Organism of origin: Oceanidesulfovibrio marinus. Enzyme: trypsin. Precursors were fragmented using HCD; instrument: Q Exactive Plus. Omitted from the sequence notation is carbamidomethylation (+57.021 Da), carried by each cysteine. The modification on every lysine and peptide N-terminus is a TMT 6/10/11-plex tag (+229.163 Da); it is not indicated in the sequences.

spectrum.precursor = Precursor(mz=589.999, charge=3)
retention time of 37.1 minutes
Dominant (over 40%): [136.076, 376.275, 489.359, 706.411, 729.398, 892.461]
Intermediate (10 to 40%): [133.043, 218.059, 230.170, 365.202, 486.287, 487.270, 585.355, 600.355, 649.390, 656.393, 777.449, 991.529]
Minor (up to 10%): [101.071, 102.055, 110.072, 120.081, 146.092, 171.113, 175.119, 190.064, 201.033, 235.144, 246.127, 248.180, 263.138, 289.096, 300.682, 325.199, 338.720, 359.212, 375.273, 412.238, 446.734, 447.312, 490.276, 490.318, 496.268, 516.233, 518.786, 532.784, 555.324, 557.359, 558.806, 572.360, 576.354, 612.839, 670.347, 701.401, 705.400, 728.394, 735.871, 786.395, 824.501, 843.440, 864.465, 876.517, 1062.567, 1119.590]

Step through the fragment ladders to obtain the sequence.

Precursor m/z 589.999 at 3+ works out to 1766.975 Da neutral mass.

y ladder from the C-terminus, baseline water + proton = 19.018:
y1 376.275: +357.257 = K(+229.16)
y2 489.359: +113.084 = L/I
y3 649.390: +160.031 = C(+57.02)
y4 706.411: +57.021 = G
y5 777.449: +71.038 = A
y6 876.517: +99.068 = V
Intact peptide (MH+) less the final y ion: 891.47 = a gap, left open

b ions in order from the N-terminus, measured from a proton (1.007):
b1 359.212: +358.205 = E with the terminal +229.16
b2 487.270: +128.058 = Q
b3 600.355: +113.085 = L/I
b4 729.398: +129.043 = E
b5 892.461: +163.063 = Y
b6 991.529: +99.068 = V
b7 1062.567: +71.038 = A
b8 1119.590: +57.023 = G
Last b ion to whole peptide (MH+, less water): 630.38 = a gap, left open

For the matched peptide, EQIEYVAGCIK, the calculated mass is 1766.964 Da. Telling L from I takes more than these masses.

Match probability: 0.99
Assigned peaks:
imm(Q)	101.071
imm(E)	102.055
imm(C(cam))	133.043
imm(Y)	136.076
internal-VA	171.113
internal-GC-CO	190.064
internal-GC	218.059
tag ion	230.170
internal-YV-CO	235.144
internal-YV	263.138
internal-AGC	289.096
y3²⁺	325.199
b1	359.212
y1	376.275
b2	487.270
y2	489.359
a3	572.360
b3	600.355
y3	649.390
a4	701.401
y4	706.411
b4	729.398
y5	777.449
a5	864.465
y6	876.517
b5	892.461
b6	991.529
b7	1062.567
b8	1119.590